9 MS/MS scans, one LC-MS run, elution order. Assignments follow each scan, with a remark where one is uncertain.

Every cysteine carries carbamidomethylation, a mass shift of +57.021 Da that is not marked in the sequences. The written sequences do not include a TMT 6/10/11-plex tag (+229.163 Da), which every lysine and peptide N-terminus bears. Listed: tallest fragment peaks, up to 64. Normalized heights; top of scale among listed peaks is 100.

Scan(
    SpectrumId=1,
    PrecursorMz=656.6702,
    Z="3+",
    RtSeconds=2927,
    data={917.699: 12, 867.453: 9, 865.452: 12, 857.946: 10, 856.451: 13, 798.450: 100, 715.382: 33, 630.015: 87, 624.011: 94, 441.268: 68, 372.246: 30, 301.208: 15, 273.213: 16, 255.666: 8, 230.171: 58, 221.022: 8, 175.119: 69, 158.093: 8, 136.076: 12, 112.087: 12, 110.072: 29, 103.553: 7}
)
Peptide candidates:
1. AAS(ph)PYSQRPASPTAVR [high, 90%]
Matched peaks: 112.09 immonium R-17; 136.08 immonium Y; 158.09 y1-17; 175.12 y1; 230.17 tag ion; 273.21 a1; 301.21 b1; 372.25 b2; 441.27 b3-98; 624.01 prec-98^3; 715.38 y13^2; 798.45 y8

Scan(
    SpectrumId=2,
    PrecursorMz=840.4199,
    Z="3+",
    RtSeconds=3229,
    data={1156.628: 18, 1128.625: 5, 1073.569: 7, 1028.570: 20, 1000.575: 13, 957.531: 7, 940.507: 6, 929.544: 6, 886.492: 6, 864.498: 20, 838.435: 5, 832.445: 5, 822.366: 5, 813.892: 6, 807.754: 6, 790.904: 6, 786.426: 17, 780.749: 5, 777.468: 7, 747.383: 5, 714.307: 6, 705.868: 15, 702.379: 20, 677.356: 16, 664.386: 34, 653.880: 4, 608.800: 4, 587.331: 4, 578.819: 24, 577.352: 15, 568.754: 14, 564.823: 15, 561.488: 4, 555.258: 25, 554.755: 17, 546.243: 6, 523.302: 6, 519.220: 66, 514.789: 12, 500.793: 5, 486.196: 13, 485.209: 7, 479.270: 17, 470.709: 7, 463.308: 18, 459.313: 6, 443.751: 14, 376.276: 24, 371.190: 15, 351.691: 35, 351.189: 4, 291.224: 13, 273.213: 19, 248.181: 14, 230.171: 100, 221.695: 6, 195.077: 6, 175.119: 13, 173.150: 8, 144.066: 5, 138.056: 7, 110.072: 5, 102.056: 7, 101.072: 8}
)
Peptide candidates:
1. NRSDIAAAQQS(ph)GM(ox)SLSNSK [very high, 99%]
Matched peaks: 101.07 immonium Q; 230.17 tag ion; 351.69 b4^2; 371.19 DIAA internal; 376.28 y1; 443.75 b6^2; 463.31 y2; 479.27 b7^2; 514.79 b8^2; 577.35 y3; 578.82 b9^2; 664.39 y4; 677.36 b11-98^2; 702.38 b4; 705.87 b12-98^2; 777.47 y5; 807.75 prec-98^3; 864.50 y6; 886.49 b6; 929.54 a7; 940.51 b7-17; 957.53 b7; 1000.58 a8; 1028.57 b8; 1156.63 b9

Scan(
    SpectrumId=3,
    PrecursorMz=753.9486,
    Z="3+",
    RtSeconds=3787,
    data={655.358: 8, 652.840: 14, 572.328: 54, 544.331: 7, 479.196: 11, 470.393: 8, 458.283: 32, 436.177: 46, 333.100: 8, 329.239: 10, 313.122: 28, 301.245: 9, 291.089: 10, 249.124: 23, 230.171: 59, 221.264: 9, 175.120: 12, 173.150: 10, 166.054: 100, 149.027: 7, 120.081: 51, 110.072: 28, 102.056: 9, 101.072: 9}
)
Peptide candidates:
1. VENM(ox)S(ph)SNQDGNDSDEFM(ox) [very low, 30%]
2. VENM(ox)SSNQDGNDS(ph)DEFM(ox) [very low, 30%]
3. VENM(ox)SS(ph)NQDGNDSDEFM(ox) [very low, 30%]
Matched peaks under the best match: 101.07 immonium Q; 102.06 immonium E; 120.08 immonium F; 166.05 y1; 230.17 tag ion; 249.12 y2-64; 301.25 a1; 313.12 y2; 329.24 b1; 458.28 b2; 544.33 a3; 572.33 b3

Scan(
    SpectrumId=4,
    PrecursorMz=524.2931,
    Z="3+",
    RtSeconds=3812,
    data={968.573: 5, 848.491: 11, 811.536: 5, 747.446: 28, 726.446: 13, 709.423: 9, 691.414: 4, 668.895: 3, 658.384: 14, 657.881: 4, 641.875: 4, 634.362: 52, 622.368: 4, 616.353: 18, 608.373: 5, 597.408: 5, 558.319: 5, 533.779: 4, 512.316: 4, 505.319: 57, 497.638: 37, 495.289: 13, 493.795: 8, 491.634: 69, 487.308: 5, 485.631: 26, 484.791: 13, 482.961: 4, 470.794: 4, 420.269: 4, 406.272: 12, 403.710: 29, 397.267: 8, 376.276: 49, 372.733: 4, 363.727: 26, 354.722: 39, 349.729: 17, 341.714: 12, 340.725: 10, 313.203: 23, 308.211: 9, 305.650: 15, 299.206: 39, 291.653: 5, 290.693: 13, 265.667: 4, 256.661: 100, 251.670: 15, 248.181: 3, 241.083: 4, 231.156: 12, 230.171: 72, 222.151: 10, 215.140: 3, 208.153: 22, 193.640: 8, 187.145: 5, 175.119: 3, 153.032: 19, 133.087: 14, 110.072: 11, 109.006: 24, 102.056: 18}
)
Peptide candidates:
1. RGS(ph)LTLEEK [very high, 99%]
Matched peaks: 102.06 immonium E; 187.15 LT-28 internal; 193.64 b1^2; 215.14 LT internal; 222.15 b2^2; 230.17 tag ion; 256.66 b3-98^2; 305.65 b3^2; 313.20 b4-98^2; 363.73 b5-98^2; 376.28 y1; 403.71 b5-18^2; 420.27 b6-98^2; 484.79 b7-98^2; 487.31 y2-18; 491.63 prec-98^3; 505.32 y2; 512.32 b3-98; 533.78 b7^2; 616.35 y3-18; 634.36 y3; 726.45 b5-98; 747.45 y4; 848.49 y5; 968.57 b7-98

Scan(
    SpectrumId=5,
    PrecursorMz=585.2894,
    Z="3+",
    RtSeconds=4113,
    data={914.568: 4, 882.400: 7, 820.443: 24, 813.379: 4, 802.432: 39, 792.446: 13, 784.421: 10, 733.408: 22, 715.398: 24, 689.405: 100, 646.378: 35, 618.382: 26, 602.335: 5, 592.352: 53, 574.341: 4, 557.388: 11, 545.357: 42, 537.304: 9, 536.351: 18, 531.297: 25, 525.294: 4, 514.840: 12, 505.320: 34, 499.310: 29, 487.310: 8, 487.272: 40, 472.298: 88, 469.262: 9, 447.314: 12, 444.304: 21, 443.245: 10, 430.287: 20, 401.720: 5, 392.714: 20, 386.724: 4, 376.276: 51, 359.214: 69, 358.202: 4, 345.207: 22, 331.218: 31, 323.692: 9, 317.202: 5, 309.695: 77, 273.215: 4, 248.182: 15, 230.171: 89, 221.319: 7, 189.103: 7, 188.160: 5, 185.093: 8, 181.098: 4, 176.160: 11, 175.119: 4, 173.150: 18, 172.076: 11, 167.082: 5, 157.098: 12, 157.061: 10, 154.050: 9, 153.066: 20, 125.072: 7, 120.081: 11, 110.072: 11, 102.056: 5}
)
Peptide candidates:
1. TVS(ph)FSSM(ox)PSEK [very high, 98%]
Matched peaks: 102.06 immonium E; 120.08 immonium F; 230.17 tag ion; 331.22 b1; 345.21 y4^2; 376.28 y1; 430.29 b2; 487.31 y2-18; 499.31 b3-98; 505.32 y2; 574.34 y3-18; 592.35 y3; 646.38 b4-98; 689.41 y4; 733.41 b5-98; 813.38 b5-18; 820.44 b6-98

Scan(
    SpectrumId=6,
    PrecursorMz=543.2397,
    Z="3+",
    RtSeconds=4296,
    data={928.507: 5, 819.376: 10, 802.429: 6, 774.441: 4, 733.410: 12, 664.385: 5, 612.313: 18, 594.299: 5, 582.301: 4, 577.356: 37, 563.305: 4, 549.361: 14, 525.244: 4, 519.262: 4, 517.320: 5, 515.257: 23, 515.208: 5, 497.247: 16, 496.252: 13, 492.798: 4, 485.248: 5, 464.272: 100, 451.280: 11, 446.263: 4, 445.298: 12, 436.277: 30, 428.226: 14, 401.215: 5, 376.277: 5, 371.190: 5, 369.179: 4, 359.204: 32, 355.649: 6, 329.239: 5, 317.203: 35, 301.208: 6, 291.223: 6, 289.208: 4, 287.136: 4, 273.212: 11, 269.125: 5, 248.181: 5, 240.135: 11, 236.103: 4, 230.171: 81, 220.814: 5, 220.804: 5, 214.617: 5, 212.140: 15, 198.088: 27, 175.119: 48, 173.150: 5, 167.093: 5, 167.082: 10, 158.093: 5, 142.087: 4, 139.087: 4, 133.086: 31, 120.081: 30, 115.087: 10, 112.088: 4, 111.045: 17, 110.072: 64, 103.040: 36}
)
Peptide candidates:
1. SFISSS(ph)PSS(ph)PSR [low, 60%]
2. SFISS(ph)SPSS(ph)PSR [very low, 35%]
Matched peaks under the best match: 112.09 immonium R-17; 120.08 immonium F; 158.09 y1-17; 175.12 y1; 214.62 y4-98^2; 230.17 tag ion; 289.21 a1; 317.20 b1; 355.65 y6^2; 359.20 y3; 428.23 y4-98; 436.28 a2; 446.26 b2-18; 464.27 b2; 515.26 y5-98; 549.36 a3; 577.36 b3; 612.31 y6-98; 664.39 b4; 733.41 b5-18

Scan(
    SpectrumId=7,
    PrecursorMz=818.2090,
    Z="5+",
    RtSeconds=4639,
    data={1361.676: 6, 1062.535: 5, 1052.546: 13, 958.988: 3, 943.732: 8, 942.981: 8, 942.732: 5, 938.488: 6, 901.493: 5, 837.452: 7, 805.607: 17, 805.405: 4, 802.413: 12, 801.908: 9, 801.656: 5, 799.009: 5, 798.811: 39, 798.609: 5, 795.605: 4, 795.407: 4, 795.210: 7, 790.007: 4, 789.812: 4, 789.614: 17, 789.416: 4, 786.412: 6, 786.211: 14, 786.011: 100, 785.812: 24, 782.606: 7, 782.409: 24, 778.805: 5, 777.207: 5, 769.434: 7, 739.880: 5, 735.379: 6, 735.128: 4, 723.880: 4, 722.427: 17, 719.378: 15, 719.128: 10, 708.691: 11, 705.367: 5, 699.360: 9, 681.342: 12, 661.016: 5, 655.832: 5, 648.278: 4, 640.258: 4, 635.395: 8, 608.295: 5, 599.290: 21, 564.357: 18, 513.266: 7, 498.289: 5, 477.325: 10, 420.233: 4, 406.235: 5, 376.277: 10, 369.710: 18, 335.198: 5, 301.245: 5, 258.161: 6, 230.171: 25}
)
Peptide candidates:
1. ERPGS(ph)TGEGDLVSLRENDM(ox)KPPDNTDSASTK [high, 85%]
2. ERPGST(ph)GEGDLVSLRENDM(ox)KPPDNTDSASTK [very low, 10%]
Matched peaks under the best match: 230.17 tag ion; 258.16 b2^2; 335.20 b4^2; 369.71 b5-98^2; 376.28 y1; 420.23 b6-98^2; 477.33 y2; 498.29 b2-17; 513.27 b8-98^2; 564.36 y3; 599.29 b10-98^2; 635.40 y4; 640.26 PPDNTD internal; 648.28 b10^2; 655.83 b11-98^2; 681.34 y11^2; 705.37 b12-98^2; 722.43 y5; 798.61 prec-98^5; 805.41 prec-64^5; 805.61 prec-64^5 iso1; 837.45 y6; 1052.55 y8; 1062.54 b18-98^2; 1361.68 y11

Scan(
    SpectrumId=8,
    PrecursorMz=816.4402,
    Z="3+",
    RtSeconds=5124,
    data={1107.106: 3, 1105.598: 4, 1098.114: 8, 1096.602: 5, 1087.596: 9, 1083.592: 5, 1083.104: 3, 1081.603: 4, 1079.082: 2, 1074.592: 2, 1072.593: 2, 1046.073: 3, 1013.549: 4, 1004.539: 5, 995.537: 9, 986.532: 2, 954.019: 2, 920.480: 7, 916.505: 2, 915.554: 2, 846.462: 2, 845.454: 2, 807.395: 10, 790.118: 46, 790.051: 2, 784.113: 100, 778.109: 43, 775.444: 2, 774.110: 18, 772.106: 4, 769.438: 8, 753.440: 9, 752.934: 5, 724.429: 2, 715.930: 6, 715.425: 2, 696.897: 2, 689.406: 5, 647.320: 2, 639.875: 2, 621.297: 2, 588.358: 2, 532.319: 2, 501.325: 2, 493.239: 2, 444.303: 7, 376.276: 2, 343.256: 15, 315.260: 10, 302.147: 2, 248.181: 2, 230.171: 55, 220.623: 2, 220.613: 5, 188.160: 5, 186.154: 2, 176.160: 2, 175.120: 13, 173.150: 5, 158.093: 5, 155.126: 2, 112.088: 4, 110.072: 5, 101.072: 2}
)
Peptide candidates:
1. LTGSTSS(ph)LNKLSVQSSGSR [low, 50%]
2. LTGSTS(ph)SLNKLSVQSSGSR [low, 45%]
Matched peaks under the best match: 101.07 immonium Q; 112.09 immonium R-17; 158.09 y1-17; 175.12 y1; 230.17 tag ion; 302.15 y3-17; 315.26 a1; 343.26 b1; 444.30 b2; 493.24 y5; 501.33 b3; 588.36 b4; 621.30 y6; 689.41 b5; 715.43 b10-98^2; 752.93 y12^2; 753.44 y12^2 iso1; 807.40 y8; 845.45 b7-98; 846.46 b7-98 iso1; 920.48 y9; 1072.59 b9-98

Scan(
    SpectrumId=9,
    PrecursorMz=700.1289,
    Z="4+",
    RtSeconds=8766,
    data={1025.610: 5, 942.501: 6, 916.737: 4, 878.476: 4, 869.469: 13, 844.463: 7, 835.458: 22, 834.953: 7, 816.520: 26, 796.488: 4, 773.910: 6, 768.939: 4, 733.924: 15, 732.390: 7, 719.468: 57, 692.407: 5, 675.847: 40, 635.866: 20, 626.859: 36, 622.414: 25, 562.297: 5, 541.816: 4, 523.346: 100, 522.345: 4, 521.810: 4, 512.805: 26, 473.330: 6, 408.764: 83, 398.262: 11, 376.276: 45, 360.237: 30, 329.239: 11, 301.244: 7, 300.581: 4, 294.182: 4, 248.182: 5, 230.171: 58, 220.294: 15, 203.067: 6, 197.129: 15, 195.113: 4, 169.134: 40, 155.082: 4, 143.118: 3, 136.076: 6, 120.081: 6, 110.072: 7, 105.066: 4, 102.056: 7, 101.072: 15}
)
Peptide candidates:
1. VS(ph)LERLDLDLTSDSQPPVFK [very high, 99%]
Matched peaks: 101.07 immonium Q; 102.06 immonium E; 120.08 immonium F; 169.13 PV-28 internal; 195.11 PP internal; 197.13 PV internal; 203.07 SD internal; 230.17 tag ion; 294.18 PPV internal; 301.24 a1; 329.24 b1; 360.24 y4^2; 376.28 y1; 398.26 b2-98; 408.76 y5^2; 512.81 b7-98^2; 523.35 y2; 622.41 y3; 626.86 b9-98^2; 675.85 b9^2; 719.47 y4; 732.39 b10^2; 733.92 b11-98^2; 773.91 b11-18^2; 796.49 b5-98; 816.52 y5; 834.95 b13-98^2; 878.48 b14-98^2; 942.50 b15-98^2

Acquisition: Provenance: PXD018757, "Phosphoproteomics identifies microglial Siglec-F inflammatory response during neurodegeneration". Sampled organism(s): Mus musculus. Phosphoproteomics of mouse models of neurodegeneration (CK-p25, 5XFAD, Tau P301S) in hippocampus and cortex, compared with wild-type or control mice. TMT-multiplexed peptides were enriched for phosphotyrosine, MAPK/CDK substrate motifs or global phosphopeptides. Urea lysis, trypsin digestion, TMT 6/10-plex labelling, pTyr IP plus IMAC, pSer/pThr motif IP, high-pH fractionation, Fe-NTA; nanoLC-MS/MS on Q Exactive Plus/HF-X Orbitrap, HCD. Experimental condition: method: TMT labelled, phosphopeptide enrichment, LC-MS/MS. Proteolysis was carried out with trypsin. Precursor fragmentation: HCD.